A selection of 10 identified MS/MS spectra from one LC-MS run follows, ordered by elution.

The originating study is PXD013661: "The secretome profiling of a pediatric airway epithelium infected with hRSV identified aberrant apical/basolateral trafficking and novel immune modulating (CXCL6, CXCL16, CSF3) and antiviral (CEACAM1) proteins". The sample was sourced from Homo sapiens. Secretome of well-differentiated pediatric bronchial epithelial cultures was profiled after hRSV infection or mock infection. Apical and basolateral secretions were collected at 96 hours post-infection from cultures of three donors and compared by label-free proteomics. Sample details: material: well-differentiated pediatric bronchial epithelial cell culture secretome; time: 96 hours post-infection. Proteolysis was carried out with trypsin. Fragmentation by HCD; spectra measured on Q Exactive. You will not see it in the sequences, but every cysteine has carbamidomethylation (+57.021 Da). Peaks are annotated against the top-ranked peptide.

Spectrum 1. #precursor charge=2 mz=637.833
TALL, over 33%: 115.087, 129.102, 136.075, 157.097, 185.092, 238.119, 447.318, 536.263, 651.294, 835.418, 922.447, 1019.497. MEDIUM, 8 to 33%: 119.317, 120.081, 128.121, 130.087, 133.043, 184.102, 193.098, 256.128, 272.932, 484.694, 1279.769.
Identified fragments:
mz,ion
115.09,a2
129.10,y1-18
130.09,y1-17
157.10,int. PS-28
185.09,int. PS
238.12,int. PSA-18
256.13,int. PSA
536.26,y5
651.29,y6
835.42,y8
922.45,y9
1019.50,y10
Candidates, best first:
* AAIPSALDTNSSK | 0.90
Modifications: none
Theoretical neutral mass: 1273.6514 Da
Observed mass: 1273.651 Da

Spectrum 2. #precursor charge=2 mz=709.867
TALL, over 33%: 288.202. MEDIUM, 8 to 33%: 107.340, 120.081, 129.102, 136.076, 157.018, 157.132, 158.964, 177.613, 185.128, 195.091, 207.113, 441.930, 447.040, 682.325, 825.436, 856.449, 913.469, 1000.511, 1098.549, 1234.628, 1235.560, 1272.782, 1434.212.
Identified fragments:
mz,ion
120.08,imm(F)
157.13,a2
185.13,b2
288.20,y2
856.45,y7
913.47,y8
1000.51,y9
Candidates, best first:
* IASFSGPQDLDLR | 0.90
Modifications: none
Theoretical neutral mass: 1417.7201 Da
Observed mass: 1417.719 Da

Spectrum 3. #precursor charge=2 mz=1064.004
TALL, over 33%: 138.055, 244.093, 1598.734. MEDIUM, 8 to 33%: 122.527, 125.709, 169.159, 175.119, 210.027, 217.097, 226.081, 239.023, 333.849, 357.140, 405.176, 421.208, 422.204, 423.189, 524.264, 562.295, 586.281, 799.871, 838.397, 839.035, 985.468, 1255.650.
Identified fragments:
mz,ion
175.12,y1
226.08,b2-18
244.09,b2
357.14,int. PGSD
405.18,int. FEQ
562.30,y5
799.87,y15(2+)
838.40,y7
985.47,y8
1598.73,y15
Candidates, best first:
* ENLTAPGSDSAVFFEQGTTR | 0.90
Modifications: none
Theoretical neutral mass: 2125.9916 Da
Observed mass: 2125.993 Da

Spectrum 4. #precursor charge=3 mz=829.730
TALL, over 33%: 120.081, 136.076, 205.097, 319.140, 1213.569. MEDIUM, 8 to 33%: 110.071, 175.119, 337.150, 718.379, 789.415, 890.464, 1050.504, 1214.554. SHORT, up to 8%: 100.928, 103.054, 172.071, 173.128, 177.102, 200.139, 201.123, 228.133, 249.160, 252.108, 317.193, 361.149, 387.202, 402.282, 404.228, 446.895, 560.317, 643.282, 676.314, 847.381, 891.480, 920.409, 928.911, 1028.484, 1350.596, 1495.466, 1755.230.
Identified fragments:
mz,ion
110.07,imm(H)
120.08,imm(F)
136.08,imm(Y)
172.07,int. GN
173.13,int. LS-28
175.12,y1
177.10,a2
200.14,int. NL-28
201.12,int. LS
205.10,b2
228.13,int. NL
252.11,int. NH
317.19,y3
319.14,b3
560.32,y6
718.38,y8
789.42,y9
890.46,y10
920.41,b16-17(2+)
928.91,b16(2+)
1028.48,y19(2+)
1050.50,y11
1213.57,y12
1350.60,y13
Candidates, best first:
* FGNLSLYLDNHYCTASATAAAAR | 0.99
Modifications: only the fixed ones
Theoretical neutral mass: 2486.1649 Da
Observed mass: 2486.168 Da

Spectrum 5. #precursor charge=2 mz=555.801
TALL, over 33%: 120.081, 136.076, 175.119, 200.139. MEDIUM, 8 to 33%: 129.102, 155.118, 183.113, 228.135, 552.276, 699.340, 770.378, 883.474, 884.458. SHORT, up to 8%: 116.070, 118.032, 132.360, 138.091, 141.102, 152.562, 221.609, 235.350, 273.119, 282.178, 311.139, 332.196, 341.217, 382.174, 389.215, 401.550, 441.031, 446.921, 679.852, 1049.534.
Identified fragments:
mz,ion
120.08,imm(F)
136.08,imm(Y)
175.12,y1
200.14,a2
228.14,b2
273.12,y2-17
311.14,int. FY
332.20,int. LAF
341.22,b3
382.17,int. AFY
389.22,y3
552.28,y4
699.34,y5
770.38,y6
883.47,y7
Candidates, best first:
* NLLAFYVDR | 0.99
Modifications: none
Theoretical neutral mass: 1109.5869 Da
Observed mass: 1109.587 Da

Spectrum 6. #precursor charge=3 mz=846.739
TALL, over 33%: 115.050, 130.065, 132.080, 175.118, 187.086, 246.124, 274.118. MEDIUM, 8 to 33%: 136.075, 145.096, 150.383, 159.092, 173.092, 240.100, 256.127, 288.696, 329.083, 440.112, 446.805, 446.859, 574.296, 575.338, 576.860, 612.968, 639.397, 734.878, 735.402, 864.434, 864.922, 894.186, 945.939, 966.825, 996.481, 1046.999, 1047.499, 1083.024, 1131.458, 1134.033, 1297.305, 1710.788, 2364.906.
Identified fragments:
mz,ion
136.08,imm(Y)
159.09,imm(W)
175.12,y1
246.12,a2
274.12,b2
575.34,y4
864.43,y14(2+)
945.94,y15(2+)
996.48,y16(2+)
1047.00,y17(2+)
1047.50,y17(2+) M+1
1710.79,y14-17
Candidates, best first:
* SWTATTYMEYETLTLGDMIRR | 0.90
Modifications: none
Theoretical neutral mass: 2537.1930 Da
Observed mass: 2537.195 Da

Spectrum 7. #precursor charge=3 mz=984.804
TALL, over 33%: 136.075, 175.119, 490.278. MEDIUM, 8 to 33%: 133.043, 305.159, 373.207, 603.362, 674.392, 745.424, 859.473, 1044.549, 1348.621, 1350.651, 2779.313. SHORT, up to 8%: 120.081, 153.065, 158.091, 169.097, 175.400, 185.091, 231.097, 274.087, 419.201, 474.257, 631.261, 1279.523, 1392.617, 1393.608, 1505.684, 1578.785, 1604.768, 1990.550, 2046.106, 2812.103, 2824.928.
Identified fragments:
mz,ion
120.08,imm(F)
133.04,imm(C(cam))
136.08,imm(Y)
158.09,y1-17
169.10,int. PA
175.12,y1
305.16,y2-17
419.20,b3
490.28,y4
603.36,y5
631.26,b10-18(2+)
674.39,y6
745.42,y7
859.47,y8
1044.55,y10
1279.52,b10
1348.62,y13
1392.62,b11
1505.68,b12
1604.77,b13
2779.31,y25-17
Candidates, best first:
* RFDFMGTCTYLLVGSCGQNAALPAFR | 0.90
Modifications: only the fixed ones
Theoretical neutral mass: 2951.3881 Da
Observed mass: 2951.390 Da

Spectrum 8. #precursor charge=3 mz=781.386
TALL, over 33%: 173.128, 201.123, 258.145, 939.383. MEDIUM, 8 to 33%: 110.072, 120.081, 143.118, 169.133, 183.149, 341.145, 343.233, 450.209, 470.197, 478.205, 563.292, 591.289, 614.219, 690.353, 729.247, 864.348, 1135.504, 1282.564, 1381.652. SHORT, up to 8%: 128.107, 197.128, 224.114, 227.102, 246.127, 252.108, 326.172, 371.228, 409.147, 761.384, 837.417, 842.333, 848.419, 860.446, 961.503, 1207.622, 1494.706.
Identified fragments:
mz,ion
110.07,imm(H)
120.08,imm(F)
591.29,y5
848.42,y7
961.50,y8
1135.50,b11
1207.62,y10
1282.56,b12
1381.65,b13
1494.71,b14
Candidates, best first:
* GKSDEAPPEHSFVLKEPEMSK | 0.90
Modifications: none
Theoretical neutral mass: 2341.1260 Da
Observed mass: 2341.136 Da

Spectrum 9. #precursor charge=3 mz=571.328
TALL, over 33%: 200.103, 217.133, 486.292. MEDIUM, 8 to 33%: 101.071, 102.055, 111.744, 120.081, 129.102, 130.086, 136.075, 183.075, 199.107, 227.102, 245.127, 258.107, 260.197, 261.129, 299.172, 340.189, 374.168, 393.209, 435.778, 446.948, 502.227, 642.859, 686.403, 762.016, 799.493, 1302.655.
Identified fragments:
mz,ion
101.07,imm(Q)
102.06,imm(E)
120.08,imm(F)
129.10,y1-18
130.09,y1-17
183.08,b2-17
199.11,int. PE-28
200.10,b2
217.13,int. PF-28
227.10,int. PE
245.13,int. PF
258.11,int. EQ
260.20,y2
299.17,b3
340.19,int. LPE
374.17,int. PFE
486.29,y4
502.23,int. PFEQ
686.40,y6
799.49,y7
Candidates, best first:
* AQVPFEQILSLPELK | 0.90
Modifications: none
Theoretical neutral mass: 1710.9556 Da
Observed mass: 1710.962 Da

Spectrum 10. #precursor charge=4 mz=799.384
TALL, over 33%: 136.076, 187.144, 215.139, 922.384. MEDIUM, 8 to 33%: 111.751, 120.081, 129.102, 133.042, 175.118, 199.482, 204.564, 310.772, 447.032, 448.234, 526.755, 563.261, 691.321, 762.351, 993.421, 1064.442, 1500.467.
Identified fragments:
mz,ion
120.08,imm(F)
133.04,imm(C(cam))
136.08,imm(Y)
175.12,y1
187.14,a2
215.14,b2
448.23,y3
563.26,y4
691.32,y5
762.35,y6
922.38,y7
993.42,y8
1064.44,y9
Candidates, best first:
* TLLGPAFAECHALVDSTAYLAACAQDLCR | 0.90
Modifications: only the fixed ones
Theoretical neutral mass: 3193.4995 Da
Observed mass: 3193.507 Da